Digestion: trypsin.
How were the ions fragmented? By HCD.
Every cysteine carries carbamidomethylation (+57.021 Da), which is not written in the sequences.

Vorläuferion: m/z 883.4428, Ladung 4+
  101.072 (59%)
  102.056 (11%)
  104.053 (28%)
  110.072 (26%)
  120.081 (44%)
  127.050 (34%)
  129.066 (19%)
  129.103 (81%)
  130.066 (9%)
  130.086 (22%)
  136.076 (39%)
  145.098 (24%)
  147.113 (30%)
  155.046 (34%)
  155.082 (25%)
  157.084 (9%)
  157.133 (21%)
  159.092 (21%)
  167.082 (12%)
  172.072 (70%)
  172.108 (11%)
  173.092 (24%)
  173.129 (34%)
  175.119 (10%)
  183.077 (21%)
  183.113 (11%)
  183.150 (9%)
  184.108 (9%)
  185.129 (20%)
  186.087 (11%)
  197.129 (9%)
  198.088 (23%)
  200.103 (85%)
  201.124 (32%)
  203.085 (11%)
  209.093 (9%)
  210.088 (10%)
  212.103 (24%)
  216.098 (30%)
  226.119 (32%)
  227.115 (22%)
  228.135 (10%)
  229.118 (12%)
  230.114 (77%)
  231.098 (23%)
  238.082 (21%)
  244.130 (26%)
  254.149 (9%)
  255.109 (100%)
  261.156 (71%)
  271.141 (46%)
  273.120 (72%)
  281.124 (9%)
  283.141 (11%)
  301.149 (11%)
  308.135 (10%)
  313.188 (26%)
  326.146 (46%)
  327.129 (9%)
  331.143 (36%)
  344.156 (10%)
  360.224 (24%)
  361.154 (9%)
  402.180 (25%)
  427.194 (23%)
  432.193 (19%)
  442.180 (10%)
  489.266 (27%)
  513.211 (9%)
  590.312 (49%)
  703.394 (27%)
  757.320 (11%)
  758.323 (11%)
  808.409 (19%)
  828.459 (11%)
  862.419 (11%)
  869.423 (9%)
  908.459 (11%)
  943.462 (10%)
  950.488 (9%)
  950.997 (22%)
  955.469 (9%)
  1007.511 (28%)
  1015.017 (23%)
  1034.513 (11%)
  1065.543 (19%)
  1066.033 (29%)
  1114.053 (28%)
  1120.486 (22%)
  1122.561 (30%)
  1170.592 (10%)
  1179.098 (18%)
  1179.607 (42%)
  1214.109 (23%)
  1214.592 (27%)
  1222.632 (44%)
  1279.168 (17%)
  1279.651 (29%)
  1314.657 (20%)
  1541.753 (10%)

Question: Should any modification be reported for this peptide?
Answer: Negative.

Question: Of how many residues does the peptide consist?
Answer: 32 residues.

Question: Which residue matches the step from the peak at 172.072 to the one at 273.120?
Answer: The match is threonine (T): gap 101.048, residue mass 101.048.

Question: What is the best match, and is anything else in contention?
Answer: GNTATQMAQALSLNTEEDIHRAFQSLLTEVNK (99%)

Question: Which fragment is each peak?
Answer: {"b3-H2O": 255.11, "int(AQ)": 200.10, "y1-H2O": 129.10, "int(TQ)": 230.11, "b3": 273.12, "y2": 261.16, "b2": 172.07, "imm(Q)": 101.07, "y5": 590.31, "int(AQA)": 271.14, "b4-H2O": 326.15, "imm(F)": 120.08, "y21²⁺": 1222.63, "y20²⁺ iso1": 1179.61, "int(QMA)": 331.14, "int(LS-CO)": 173.13, "b2-NH3": 155.05, "int(LS)": 201.12, "y1": 147.11, "int(NT)": 216.10, "y19²⁺": 1122.56, "y19-NH3²⁺": 1114.05, "imm(M)": 104.05, "y4": 489.27, "y6": 703.39, "int(QAL)": 313.19, "imm(H)": 110.07, "y2-NH3": 244.13, "int(TA-H2O)": 155.08, "int(MAQA)": 402.18, "int(TA)": 173.09, "int(TQ-H2O)": 212.10, "y3": 360.22, "int(TA-CO)": 145.10, "int(TE)": 231.10, "y17²⁺": 1015.02, "y21-NH3²⁺": 1214.11, "b5-H2O": 427.19, "int(NT-H2O)": 198.09, "y1-NH3": 130.09, "int(AL-CO)": 157.13, "int(AL)": 185.13, "int(ATQM)": 432.19, "y18²⁺": 1065.54, "y20²⁺": 1179.10, "y22²⁺": 1279.17, "int(DI)": 229.12, "int(LS-H2O)": 183.11, "imm(E)": 102.06, "int(ATQ-H2O)": 283.14, "b8-NH3": 758.32, "int(MA)": 203.09, "int(AQ-CO)": 172.11, "int(ATQ)": 301.15, "b8-H2O": 757.32, "y14²⁺": 828.46, "b4": 344.16, "y20-NH3²⁺": 1170.59, "int(LN)": 228.14, "b26³⁺": 943.46, "y16²⁺": 950.49, "int(TQM)": 361.15, "b4-NH3": 327.13}

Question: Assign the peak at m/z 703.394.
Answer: m/z 703.394 is y6: the last 6 residues (LTEVNK), charge 1+.